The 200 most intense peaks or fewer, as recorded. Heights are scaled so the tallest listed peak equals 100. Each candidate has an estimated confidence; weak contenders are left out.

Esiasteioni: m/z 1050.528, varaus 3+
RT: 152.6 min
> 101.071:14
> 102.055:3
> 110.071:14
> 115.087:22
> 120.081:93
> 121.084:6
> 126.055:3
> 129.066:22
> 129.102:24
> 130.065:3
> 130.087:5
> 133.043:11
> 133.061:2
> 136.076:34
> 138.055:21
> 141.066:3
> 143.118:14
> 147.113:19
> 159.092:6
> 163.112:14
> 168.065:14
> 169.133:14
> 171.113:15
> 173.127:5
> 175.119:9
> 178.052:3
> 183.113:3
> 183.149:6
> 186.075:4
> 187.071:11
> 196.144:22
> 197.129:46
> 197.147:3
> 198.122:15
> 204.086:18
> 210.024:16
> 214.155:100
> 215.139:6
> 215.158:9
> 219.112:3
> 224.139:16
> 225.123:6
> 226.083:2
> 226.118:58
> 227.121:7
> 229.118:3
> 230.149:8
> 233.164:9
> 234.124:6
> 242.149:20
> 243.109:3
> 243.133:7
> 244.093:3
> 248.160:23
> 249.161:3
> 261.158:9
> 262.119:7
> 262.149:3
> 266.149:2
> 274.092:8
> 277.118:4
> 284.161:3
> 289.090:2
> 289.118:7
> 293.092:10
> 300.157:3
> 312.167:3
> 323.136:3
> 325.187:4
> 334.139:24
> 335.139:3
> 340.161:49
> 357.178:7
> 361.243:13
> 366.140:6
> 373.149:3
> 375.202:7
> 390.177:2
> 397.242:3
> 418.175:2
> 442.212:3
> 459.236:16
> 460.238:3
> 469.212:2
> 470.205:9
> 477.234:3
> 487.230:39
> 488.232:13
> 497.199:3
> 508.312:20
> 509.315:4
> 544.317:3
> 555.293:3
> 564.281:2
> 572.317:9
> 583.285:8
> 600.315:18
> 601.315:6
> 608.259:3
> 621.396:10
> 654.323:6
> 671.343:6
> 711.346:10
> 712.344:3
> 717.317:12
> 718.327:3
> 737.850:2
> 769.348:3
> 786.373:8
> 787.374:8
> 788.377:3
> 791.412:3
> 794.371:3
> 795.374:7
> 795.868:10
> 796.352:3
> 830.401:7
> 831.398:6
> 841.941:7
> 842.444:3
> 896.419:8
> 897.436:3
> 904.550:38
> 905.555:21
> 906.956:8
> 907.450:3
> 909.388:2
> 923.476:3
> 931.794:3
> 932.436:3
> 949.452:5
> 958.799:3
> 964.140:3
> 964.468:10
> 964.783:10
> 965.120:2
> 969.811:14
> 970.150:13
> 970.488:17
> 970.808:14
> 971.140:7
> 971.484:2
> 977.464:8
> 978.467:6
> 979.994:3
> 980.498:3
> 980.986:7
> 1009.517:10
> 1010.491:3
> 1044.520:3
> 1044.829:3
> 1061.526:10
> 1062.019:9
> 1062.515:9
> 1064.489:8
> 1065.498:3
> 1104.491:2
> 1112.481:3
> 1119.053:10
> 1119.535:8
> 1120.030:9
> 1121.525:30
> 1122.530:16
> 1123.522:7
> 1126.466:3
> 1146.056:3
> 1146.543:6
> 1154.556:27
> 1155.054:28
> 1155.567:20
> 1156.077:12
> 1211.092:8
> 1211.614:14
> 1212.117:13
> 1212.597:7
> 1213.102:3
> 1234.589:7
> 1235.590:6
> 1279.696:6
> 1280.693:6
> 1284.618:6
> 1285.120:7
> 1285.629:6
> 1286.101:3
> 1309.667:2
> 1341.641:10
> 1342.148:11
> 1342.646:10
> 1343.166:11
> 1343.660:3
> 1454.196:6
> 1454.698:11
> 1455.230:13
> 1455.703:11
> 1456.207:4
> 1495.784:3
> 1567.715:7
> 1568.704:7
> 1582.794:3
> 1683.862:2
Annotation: 147.113 is y1+, 248.160 is y2+, 361.243 is y3+, 508.312 is y4+, 621.396 is y5+, 904.550 is y8+, 1279.696 is y11+, 791.412 is y14++, 841.941 is y15++, 979.994 is y17++, 1061.526 is y18++, 1119.053 is y19++, 1154.556 is y20++, 1211.092 is y21++, 1284.618 is y22++, 1341.641 is y23++, 1454.196 is y25++, 969.811 is y25+++, 242.149 is b2+, 1567.715 is b13+, 129.102 is y1-H2O+, 130.087 is y1-NH3+, 230.149 is y2-H2O+, 1146.056 is y20-NH3++, 224.139 is b2-H2O+, 225.123 is b2-NH3+, 564.281 is b5-NH3+, 711.346 is b6-NH3+, 1009.517 is b9-H2O+, 1010.491 is b9-NH3+, 101.071 is a1+, 214.155 is a2+, 1044.520 is precursor-NH3+++, 266.149 is PSV-H2O internal, 284.161 is PSV internal, 300.157 is IAD internal, 340.161 is PQN internal, 375.202 is NFI internal, 390.177 is QNF internal, 397.242 is PSVI internal, 487.230 is PQNF internal, 497.199 is ADYF internal, 600.315 is PQNFI internal, 102.055 is E immonium, 120.081 is F immonium, 133.043 is C(cam) immonium, 136.076 is Y immonium, 121.084 is F immonium isotope, 215.158 is a2+ isotope, 249.161 is y2+ isotope, 488.232 is PQNF internal isotope, 509.315 is y4+ isotope, 601.315 is PQNFI internal isotope, 712.344 is b6-NH3+ isotope, 842.444 is y15++ isotope, 905.555 is y8+ isotope, 970.150 is y25+++ isotope, 970.488 is y25+++ 2nd isotope, 980.498 is y17++ isotope, 1062.019 is y18++ isotope, 1062.515 is y18++ 2nd isotope, 1155.054 is y20++ isotope, 1280.693 is y11+ isotope, 1285.120 is y22++ isotope, 1285.629 is y22++ 2nd isotope, 1342.148 is y23++ isotope, 1342.646 is y23++ 2nd isotope, 1454.698 is y25++ isotope
Best candidate: QIPQNFIADYFETSSQC[Carbamidomethyl]SKPSVIFLTK with an M+1 precursor
Chance of being right: 0.90
Molecular formula: C143H218N34O44S; Backbone bonds with an ion: 17 of 26; Protein's organism: Homo sapiens; Neutral mass: 3148.562 Da (M+1 peak); Stretches of unproven order: Q1-I2, P3-Q4, F11-E12, S14-Q16, C17-K19, P20-V22

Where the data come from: Origin (species): Homo sapiens. enzyme=trypsin. The method of fragmentation was HCD.